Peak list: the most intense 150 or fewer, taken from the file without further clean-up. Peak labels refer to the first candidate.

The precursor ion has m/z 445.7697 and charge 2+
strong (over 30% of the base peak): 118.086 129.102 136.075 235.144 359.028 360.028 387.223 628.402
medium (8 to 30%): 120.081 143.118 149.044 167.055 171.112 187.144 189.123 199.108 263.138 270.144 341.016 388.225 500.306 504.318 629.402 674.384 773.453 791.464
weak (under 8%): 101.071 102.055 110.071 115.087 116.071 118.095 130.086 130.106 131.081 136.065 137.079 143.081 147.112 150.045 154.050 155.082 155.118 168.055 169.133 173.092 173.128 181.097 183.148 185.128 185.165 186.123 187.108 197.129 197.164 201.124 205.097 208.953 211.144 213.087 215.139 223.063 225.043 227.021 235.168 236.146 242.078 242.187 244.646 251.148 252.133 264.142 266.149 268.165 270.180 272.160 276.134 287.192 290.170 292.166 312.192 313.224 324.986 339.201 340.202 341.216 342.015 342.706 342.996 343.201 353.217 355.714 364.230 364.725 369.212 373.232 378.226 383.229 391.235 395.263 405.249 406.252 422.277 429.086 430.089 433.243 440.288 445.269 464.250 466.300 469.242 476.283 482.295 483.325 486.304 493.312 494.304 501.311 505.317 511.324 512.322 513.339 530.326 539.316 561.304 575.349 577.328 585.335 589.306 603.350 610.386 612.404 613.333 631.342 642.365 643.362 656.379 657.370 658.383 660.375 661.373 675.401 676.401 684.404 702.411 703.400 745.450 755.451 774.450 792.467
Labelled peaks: 118.086 (y1), 189.123 (y2), 290.170 (y3), 387.223 (y4), 500.306 (y5), 628.402 (y6), 791.464 (y7), 263.138 (b2), 391.235 (b3), 504.318 (b4), 702.411 (b6), 773.453 (b7), 171.112 (y2-H2O), 272.160 (y3-H2O), 369.212 (y4-H2O), 482.295 (y5-H2O), 610.386 (y6-H2O), 486.304 (b4-H2O), 684.404 (b6-H2O), 342.706 (b6-H2O²⁺), 343.201 (b6-NH3²⁺), 378.226 (b7-H2O²⁺), 235.144 (a2), 155.082 (internal TA-H2O), 173.092 (internal TA), 181.097 (internal PT-H2O), 183.148 (internal LP-CO), 199.108 (internal PT), 211.144 (internal LP), 242.187 (internal KL), 252.133 (internal PTA-H2O), 270.144 (internal PTA), 292.166 (internal YK), 312.192 (internal LPT), 383.229 (internal LPTA), 405.249 (internal YKL), 440.288 (internal KLPT), 136.075 (immonium Y), 137.079 (immonium Y iso1), 236.146 (a2 iso1), 264.142 (b2 iso1), 388.225 (y4 iso1), 406.252 (internal YKL iso1), 501.311 (y5 iso1), 505.317 (b4 iso1), 629.402 (y6 iso1), 774.450 (b7 iso1), 792.467 (y7 iso1)
First choice: VYKLPTAV (prob. 99%)
Calculated mass: 889.5273 Da
Error: -2.8 ppm
Backbone bonds with an ion: 7 of 7
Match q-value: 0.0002
Precursor neutral mass: 889.525 Da
Peptide ends: one end was not made by the enzyme
Residues whose order the peaks leave open: none

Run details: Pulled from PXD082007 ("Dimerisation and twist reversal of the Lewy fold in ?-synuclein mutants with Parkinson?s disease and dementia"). Biological source: Homo sapiens. Conditions of this sample: material: brain; extract: sarkosyl-insoluble fraction; method: label-free LC-MS/MS, Q Exactive Plus. The proteins had been digested by trypsin. Fragmentation was carried out by HCD.